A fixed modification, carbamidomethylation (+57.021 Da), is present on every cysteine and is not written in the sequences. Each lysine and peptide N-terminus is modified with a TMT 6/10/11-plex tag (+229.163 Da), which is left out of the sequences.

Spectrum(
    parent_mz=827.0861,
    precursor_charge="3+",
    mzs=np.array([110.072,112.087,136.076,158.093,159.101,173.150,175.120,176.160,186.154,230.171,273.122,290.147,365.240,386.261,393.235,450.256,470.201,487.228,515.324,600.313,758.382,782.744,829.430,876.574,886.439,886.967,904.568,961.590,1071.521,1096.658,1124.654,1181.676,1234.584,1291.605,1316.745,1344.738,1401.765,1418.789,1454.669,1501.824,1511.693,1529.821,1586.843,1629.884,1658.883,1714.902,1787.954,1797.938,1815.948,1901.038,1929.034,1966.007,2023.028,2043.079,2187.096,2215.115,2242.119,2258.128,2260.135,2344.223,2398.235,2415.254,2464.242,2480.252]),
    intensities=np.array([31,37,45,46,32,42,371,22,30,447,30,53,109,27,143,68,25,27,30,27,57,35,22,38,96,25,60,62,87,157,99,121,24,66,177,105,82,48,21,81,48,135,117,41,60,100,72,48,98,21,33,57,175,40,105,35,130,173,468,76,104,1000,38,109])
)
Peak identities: R-NH3 immonium (112.09) | Y immonium (136.08) | y1-NH3 (158.09) | y1 (175.12) | intact tag (230.17) | y2-NH3 (273.12) | y2 (290.15) | a1 (365.24) | b1 (393.24) | b2 (450.26) | y4-CH4SO (487.23) | y5-CH4SO (600.31) | y7-CH4SO (758.38) | a4 (876.57) | y9-CH4SO (886.44) | b4 (904.57) | b5 (961.59) | y11-CH4SO (1071.52) | a6 (1096.66) | b6 (1124.65) | b7 (1181.68) | y12-CH4SO (1234.58) | y13-CH4SO (1291.61) | a8 (1316.75) | b8 (1344.74) | b9 (1401.77) | y14-CH4SO (1454.67) | a10 (1501.82) | y15-CH4SO (1511.69) | b10 (1529.82) | b11 (1586.84) | b13 (1714.90) | a14 (1787.95) | b14-H2O (1797.94) | b14 (1815.95) | a15 (1901.04) | b15 (1929.03) | y17-CH4SO (1966.01) | y18-CH4SO (2023.03) | b16 (2043.08)
Call: YGPKGYGYGQGAGTLNM(ox)DR
Reliability: almost certain, 99%
Mods: oxidation on M17
Precursor mass error: -0.1 ppm
Share of listed intensity explained: 58%
Cleavages seen: 16 of 18
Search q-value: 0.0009

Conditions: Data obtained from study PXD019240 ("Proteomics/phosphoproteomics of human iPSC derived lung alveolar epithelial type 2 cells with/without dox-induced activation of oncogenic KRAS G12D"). Sample source (organism): Homo sapiens. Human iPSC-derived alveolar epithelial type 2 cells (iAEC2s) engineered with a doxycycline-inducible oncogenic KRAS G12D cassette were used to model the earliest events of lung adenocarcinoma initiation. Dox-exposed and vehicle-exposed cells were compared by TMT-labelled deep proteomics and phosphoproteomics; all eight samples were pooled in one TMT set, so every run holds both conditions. The sample: strain: iPSC line with NKX2-1 GFP and SFTPC tdTomato reporters; material: iPSC-derived alveolar epithelial type 2 cells; genotype: doxycycline-inducible KRAS G12D in AAVS1; extract: whole proteome; tmt mix: doxycycline vs vehicle. The enzyme used for digestion was trypsin. For these measurements the instrument was Q Exactive HF-X. Note that fragments of known charge are reported as if singly charged.